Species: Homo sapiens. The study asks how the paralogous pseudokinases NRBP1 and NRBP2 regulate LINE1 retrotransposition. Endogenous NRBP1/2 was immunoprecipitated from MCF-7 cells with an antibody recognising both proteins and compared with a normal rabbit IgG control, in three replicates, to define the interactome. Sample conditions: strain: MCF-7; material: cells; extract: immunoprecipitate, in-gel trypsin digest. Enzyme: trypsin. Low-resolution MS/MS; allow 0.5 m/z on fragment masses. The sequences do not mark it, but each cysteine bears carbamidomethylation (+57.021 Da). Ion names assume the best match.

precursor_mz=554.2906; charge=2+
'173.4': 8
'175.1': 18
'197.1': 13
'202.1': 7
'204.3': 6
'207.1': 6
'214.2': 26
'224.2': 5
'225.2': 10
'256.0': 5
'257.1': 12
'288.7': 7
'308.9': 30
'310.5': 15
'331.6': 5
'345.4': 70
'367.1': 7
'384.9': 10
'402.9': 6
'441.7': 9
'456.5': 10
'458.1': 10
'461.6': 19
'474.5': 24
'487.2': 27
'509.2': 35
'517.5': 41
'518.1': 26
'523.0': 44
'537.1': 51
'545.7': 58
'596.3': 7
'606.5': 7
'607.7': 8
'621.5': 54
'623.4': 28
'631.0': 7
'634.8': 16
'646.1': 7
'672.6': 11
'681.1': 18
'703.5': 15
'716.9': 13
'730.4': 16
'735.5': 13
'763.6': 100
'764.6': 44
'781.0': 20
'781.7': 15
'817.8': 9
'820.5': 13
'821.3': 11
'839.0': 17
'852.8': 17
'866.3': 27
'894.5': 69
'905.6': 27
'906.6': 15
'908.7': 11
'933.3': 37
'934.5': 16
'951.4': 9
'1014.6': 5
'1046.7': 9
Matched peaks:
- y1 +R, 175.1
- y3 +GL, 345.4
- y4 +E, 474.5
- y5 +F, 621.5
- y7 +LC, 894.5
- b2 +GR, 214.2
- b4 +LC, 487.2
- b6 +FE, 763.6
- b7 +G, 820.5
- b8 +L, 933.3
- b2-NH3, 197.1
- a5, 606.5
- prec-H2O(2+), 545.7
- b6 13C, 764.6
- b8 13C, 934.5
Rank 1: GRLCFEGLR [0.99]
Calculated mass: 1106.5655 Da
Mass error: +1.0 ppm
Share of listed intensity explained: 44%
Bonds covered: 6 of 8
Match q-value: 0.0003
From protein: Plectin (PLEC, Q15149)
Location: 3107-3115
Taxon: Homo sapiens